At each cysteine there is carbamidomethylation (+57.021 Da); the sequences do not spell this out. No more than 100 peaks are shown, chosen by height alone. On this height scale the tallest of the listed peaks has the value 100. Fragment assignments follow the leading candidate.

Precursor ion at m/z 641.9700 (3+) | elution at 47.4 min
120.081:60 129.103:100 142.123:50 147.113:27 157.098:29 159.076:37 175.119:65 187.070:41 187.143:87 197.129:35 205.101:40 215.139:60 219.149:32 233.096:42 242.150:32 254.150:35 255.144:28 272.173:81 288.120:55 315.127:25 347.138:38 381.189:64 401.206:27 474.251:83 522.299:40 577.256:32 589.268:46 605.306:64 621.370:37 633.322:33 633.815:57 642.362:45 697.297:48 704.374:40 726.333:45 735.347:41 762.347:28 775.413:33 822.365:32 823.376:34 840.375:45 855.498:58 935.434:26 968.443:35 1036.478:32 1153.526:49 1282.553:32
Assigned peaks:
ion	m/z
y1	175.119
y2	272.173
y4	474.251
y5	589.268
y6	726.333
y7	840.375
y8	968.443
y10	1153.526
y10++	577.256
y11	1282.553
y13++	762.347
b2	215.139
b4	401.206
y2-NH3	255.144
y7-H2O	822.365
y12-NH3++	697.297
b2-H2O	197.129
b3-H2O	254.150
a2	187.143
TG internal	159.076
GE internal	187.070
LQ internal	242.150
TGE internal	288.120
QEG internal	315.127
y7-H2O M+1	823.376
Call: LTGELQEGQQNHDAMPR (0.99)
Mods: none; Chemical formula: C78H126N26O29S; Precursor mass error: -1.2 ppm; Share of listed intensity explained: 53%; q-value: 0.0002; Protein: Golgi integral membrane protein 4 (Golim4, Q5BJK8); Measured neutral mass: 1922.888 Da

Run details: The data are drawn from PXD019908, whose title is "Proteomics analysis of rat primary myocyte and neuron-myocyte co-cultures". The sample is from Rattus norvegicus. Experimental condition: material: neonatal cardiomyocyte and sympathetic neuron co-culture cells; treatment: co-culture with sympathetic stellate neurons. The protein sample was treated with trypsin for digestion. Run on Q Exactive.